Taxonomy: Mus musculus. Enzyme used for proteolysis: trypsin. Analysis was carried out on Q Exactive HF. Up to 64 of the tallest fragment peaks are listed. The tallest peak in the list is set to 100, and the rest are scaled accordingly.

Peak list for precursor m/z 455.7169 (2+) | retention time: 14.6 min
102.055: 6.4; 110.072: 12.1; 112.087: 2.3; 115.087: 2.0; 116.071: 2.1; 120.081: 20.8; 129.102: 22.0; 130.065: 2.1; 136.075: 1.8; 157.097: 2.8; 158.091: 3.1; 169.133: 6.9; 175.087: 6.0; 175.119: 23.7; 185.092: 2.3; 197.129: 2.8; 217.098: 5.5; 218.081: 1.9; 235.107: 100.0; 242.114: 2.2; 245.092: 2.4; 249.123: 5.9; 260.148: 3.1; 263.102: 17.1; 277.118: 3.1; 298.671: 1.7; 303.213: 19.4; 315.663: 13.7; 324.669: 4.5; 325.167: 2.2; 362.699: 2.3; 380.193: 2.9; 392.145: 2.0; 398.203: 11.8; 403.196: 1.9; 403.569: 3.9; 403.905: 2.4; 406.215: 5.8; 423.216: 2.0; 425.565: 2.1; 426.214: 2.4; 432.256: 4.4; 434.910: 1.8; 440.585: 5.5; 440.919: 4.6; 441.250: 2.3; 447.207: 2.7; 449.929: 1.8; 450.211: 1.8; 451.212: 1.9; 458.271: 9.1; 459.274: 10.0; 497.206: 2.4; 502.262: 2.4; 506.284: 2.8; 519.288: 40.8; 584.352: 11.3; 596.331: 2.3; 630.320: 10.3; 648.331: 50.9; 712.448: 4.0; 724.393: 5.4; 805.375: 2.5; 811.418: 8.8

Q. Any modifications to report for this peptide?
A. The answer is no.

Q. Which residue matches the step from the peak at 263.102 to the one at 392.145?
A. The residue matching the gap of 129.043 is glutamate (E), residue mass 129.043.

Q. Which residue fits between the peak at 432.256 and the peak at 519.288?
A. The spacing of 87.032 matches serine (S), whose residue mass is 87.032.

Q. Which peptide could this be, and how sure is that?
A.
#1 DFESEKR	99%

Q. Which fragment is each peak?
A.
y1: 175.119
y2: 303.213
y3: 432.256
y4: 519.288
y4 2+: 260.148
y5: 648.331
y5 2+: 324.669
y6 2+: 398.203
b2: 263.102
b3: 392.145
y1-NH3: 158.091
y4-NH3: 502.262
y5-H2O: 630.320
y5-H2O 2+: 315.663
b2-H2O: 245.092
a2: 235.107
parent-NH3 2+: 447.207
FE-CO internal: 249.123
FE internal: 277.118
E immonium: 102.055
R-NH3 immonium: 112.087
F immonium: 120.081